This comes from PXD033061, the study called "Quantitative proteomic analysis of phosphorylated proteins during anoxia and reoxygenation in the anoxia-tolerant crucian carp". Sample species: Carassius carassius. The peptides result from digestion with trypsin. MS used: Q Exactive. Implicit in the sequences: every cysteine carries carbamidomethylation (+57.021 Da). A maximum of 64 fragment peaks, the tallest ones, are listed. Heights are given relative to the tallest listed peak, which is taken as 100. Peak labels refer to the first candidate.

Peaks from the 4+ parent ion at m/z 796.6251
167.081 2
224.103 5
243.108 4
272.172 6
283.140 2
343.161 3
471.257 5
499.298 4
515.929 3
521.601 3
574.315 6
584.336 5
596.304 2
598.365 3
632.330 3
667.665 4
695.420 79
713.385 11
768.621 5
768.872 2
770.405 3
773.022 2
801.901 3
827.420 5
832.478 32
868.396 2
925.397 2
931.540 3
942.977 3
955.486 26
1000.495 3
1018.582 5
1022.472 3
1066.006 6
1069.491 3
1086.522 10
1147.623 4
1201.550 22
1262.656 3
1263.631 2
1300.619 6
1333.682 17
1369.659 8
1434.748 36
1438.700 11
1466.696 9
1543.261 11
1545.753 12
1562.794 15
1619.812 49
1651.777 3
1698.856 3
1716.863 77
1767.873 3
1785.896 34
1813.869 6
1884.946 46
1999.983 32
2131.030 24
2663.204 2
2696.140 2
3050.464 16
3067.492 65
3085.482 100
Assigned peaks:
* 272.172 = y2 +PR
* 499.298 = y4 +NI
* 598.365 = y5 +V
* 695.420 = y6 +P
* 832.478 = y7 +H
* 931.540 = y8 +V
* 1018.582 = y9 +S
* 1147.623 = y10 +E
* 574.315 = y10 2+
* 1262.656 = y11 +D
* 1333.682 = y12 +A
* 1434.748 = y13 +T
* 1562.794 = y14 +Q
* 521.601 = y14 3+
* 1619.812 = y15 +G
* 1716.863 = y16 +P
* 471.257 = b4
* 584.336 = b5 +L
* 713.385 = b6 +E
* 770.405 = b7 +G
* 827.420 = b8 +G
* 955.486 = b9 +Q
* 1086.522 = b10 +M
* 1201.550 = b11 +D
* 1300.619 = b12 +V
* 1545.753 = y14-NH3
* 801.901 = y15-NH3 2+
* 1698.856 = y16-H2O
* 1785.896 = y17-H3PO4
* 1884.946 = y18-H3PO4
* 942.977 = y18-H3PO4 2+
* 1999.983 = y19-H3PO4
* 1000.495 = y19-H3PO4 2+
* 2131.030 = y20-H3PO4
* 1066.006 = y20-H3PO4 2+
* 1069.491 = b10-NH3
* 1466.696 = b14-H3PO4
* 1651.777 = b16-H3PO4
* 243.108 = int(GGQ)
* 283.140 = int(PGQ)
* 343.161 = int(IND)
Peptide candidates:
1) KINDLEGGQMDVS(ph)PGQTADESVHPVNIPR, 99%
PTMs: phosphorylation on S13 | Molecular formula: C130H212N39O50PS | Calculated monoisotopic mass: 3182.4704 Da | Share of listed intensity explained: 71% | Bond coverage: 23 of 28 | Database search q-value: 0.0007 | Observed mass: 3182.471 Da